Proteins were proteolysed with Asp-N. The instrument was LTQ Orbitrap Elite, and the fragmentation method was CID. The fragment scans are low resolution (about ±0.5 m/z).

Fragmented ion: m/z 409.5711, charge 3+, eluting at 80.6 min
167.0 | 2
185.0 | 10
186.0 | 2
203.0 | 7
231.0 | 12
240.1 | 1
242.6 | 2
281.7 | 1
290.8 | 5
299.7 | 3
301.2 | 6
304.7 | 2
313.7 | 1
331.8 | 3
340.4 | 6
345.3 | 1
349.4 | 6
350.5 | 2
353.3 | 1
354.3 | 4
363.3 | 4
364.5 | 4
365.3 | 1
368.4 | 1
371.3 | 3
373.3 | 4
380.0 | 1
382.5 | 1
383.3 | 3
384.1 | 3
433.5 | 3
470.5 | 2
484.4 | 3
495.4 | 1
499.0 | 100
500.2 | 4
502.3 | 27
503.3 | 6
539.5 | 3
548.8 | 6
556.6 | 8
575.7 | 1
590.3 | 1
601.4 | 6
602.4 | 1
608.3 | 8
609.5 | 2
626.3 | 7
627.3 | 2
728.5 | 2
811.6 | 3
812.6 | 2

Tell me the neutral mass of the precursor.
1225.691 Da, which is the difference m/z − 1.00728 multiplied by 3.

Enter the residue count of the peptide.
11 residues in total.

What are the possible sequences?
- DDGKPLVEKIL (99%)

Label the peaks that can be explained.
* 499.0 = y(9)(2+)
* 502.3 = y(4)
* 231.0 = b(2)
* 608.3 = b(6)-H2O
* 556.6 = y(10)(2+)
* 203.0 = a(2)
* 626.3 = b(6)
* 301.2 = y(5)(2+)
* 601.4 = y(5)
* 503.3 = y(4) M+1
* 373.3 = y(3)
* 363.3 = b(7)(2+)
* 484.4 = y(4)-H2O
* 811.6 = y(7)
* 470.5 = y(8)(2+)
* 627.3 = b(6) M+1
* 812.6 = y(7) M+1
* 602.4 = y(5) M+1

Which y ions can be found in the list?
y3, y4, y5, y7, y8, y9 and y10.